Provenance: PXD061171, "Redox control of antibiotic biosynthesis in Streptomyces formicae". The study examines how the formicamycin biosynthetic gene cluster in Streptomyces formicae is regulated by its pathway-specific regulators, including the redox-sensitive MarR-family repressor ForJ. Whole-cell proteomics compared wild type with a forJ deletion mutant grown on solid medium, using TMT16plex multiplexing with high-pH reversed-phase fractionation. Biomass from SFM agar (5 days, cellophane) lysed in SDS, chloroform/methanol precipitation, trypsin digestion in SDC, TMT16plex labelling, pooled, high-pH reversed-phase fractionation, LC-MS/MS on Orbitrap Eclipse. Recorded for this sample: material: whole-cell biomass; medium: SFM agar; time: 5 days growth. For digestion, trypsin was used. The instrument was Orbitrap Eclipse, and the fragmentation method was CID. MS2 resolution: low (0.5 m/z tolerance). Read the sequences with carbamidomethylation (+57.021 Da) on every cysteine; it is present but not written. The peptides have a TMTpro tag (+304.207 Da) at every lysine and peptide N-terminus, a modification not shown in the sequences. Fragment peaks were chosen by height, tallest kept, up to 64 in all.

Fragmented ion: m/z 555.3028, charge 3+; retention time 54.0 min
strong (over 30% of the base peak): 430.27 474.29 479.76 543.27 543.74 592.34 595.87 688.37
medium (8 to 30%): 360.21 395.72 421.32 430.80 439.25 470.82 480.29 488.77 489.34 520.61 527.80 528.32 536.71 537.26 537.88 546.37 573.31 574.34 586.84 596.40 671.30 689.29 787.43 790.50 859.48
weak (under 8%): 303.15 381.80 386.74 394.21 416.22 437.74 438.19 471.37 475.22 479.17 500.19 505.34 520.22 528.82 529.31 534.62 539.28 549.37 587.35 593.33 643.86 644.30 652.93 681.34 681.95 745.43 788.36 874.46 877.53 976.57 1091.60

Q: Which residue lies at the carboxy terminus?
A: R = arginine.

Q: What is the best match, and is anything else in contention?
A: LSSPTSVDVNGQR
Est. probability: 99%

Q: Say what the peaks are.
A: 303.15 -> y2, 360.21 -> y3, 394.21 -> y7++, 395.72 -> b5++, 430.27 -> b6-H2O++, 437.74 -> y8++, 439.25 -> b6++, 474.29 -> y4, 475.22 -> y4 isotope, 505.34 -> b2, 527.80 -> y10-H2O++, 536.71 -> y10++, 546.37 -> b8++, 573.31 -> y5, 586.84 -> b9-H2O++, 592.34 -> b3, 593.33 -> b3 isotope, 595.87 -> b9++, 643.86 -> b10-H2O++, 652.93 -> b10++, 671.30 -> y6-NH3 or b4-H2O, 681.34 -> b11++, 688.37 -> y6, 689.29 -> y6 isotope, 745.43 -> b12++, 787.43 -> y7, 788.36 -> y7 isotope, 790.50 -> b5, 859.48 -> b6-H2O, 874.46 -> y8, 877.53 -> b6, 976.57 -> b7, 1091.60 -> b8

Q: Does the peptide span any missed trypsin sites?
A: None were missed.

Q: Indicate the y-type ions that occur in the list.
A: y2, y3, y4, y5, y6, y7, y8 and y10.

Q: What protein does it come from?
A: Dihydrolipoyl dehydrogenase (KY5_2165, A0A291Q6R6), residues 120 to 132.